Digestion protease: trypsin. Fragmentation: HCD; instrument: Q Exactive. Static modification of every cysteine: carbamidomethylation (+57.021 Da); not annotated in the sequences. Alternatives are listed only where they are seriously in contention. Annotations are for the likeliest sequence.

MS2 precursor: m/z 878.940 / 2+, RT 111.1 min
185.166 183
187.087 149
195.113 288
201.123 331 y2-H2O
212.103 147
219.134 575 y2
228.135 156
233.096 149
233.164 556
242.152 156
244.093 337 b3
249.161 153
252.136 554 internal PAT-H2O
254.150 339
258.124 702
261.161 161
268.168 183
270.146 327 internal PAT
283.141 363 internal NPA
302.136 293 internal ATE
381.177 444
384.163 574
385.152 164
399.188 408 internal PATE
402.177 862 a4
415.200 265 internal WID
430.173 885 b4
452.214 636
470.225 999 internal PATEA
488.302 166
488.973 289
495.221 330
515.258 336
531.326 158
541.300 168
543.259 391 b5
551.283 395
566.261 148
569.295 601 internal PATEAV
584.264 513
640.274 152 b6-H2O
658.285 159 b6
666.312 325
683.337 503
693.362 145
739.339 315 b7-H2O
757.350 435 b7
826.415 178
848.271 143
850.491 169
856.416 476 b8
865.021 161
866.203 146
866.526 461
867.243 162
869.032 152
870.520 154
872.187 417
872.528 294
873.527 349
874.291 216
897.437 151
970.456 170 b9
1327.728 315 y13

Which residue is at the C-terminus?
The residue is serine (S).

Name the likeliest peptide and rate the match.
GDAWIDVVNPATEAVIS
Reliability: very high, 99%
Lower-ranked matches: none in contention